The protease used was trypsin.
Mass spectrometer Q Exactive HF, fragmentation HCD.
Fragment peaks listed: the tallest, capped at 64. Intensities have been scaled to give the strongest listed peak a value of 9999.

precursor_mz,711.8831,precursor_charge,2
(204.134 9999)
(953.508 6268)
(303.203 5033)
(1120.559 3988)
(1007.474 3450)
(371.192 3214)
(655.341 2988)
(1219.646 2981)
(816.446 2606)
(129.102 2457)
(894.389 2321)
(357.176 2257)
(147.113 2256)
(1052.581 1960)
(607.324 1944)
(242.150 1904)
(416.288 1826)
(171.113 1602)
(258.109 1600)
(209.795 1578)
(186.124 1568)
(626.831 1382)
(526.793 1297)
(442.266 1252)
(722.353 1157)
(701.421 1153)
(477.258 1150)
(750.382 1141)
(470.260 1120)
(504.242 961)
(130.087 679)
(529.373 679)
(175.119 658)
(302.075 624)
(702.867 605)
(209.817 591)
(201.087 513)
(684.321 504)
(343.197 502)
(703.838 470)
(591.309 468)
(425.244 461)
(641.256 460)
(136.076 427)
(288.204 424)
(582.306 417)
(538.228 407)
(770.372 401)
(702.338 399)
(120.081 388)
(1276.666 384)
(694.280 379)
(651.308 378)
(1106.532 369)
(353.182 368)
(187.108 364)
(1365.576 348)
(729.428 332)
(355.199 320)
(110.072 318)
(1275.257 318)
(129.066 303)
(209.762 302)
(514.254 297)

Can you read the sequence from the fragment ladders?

The precursor has m/z 711.8831 and charge 2+, which gives a neutral mass of 1421.752 Da.

y series from the C-terminal end, starting value H2O + H+ (19.018):
y1 147.113: +128.095 = K
y2 204.134: +57.021 = G
y3 303.203: +99.069 = V
y4 416.288: +113.085 = L/I
y5 529.373: +113.085 = L/I
y7 701.421: +172.048 = a gap (could be D + G, in either order)
y8 816.446: +115.025 = D
y9 953.508: +137.062 = H
y10 1052.581: +99.073 = V
Difference between MH+ and the last y ion: 370.18 = a stretch that the mass alone does not identify

From the N-terminus, the b series, with one proton (1.007) as its origin:
b2 171.113: +170.106 = a gap (could be A + V, or G + L/I, in either order)
b3 242.150: +71.037 = A
b4 371.192: +129.042 = E
b5 470.260: +99.068 = V
b6 607.324: +137.064 = H
b7 722.353: +115.029 = D
b9 894.389: +172.036 = a gap (could be D + G, in either order)
b10 1007.474: +113.085 = L/I
b11 1120.559: +113.085 = L/I
b12 1219.646: +99.087 = V
b13 1276.666: +57.020 = G
From the last b ion to the whole peptide (MH+ - H2O): 128.08 = K

Together the steps give [170.106]AEVHD[172.036]LLVGK, with each open stretch written as its mass. Mass does not tell L from I, so L stands for either.

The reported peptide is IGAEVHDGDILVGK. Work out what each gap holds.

170.106: IG, 170.106 by calculation
172.036: GD, 172.048 by calculation
The whole peptide comes to 1421.751 Da, against 1421.752 measured.

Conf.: 99%
Explained peaks:
Imm-H: 110.07
GA internal: 129.07
y1-H2O: 129.10
y1-NH3: 130.09
y1: 147.11
b2: 171.11
y2-H2O: 186.12
y2-NH3: 187.11
AE internal: 201.09
y2: 204.13
b3: 242.15
GAE internal: 258.11
y3: 303.20
a4: 343.20
b4-H2O: 353.18
GAEV internal: 357.18
b4: 371.19
y4: 416.29
a5: 442.27
b5: 470.26
y9++: 477.26
b10++: 504.24
y10++: 526.79
y5: 529.37
y11-H2O++: 582.31
y11++: 591.31
b6: 607.32
y12++: 626.83
y13++: 655.34
y7: 701.42
parent-H2O++: 702.87
b7: 722.35
y8: 816.45
b9: 894.39
y9: 953.51
b10: 1007.47
y10: 1052.58
b11: 1120.56
b12: 1219.65
b13: 1276.67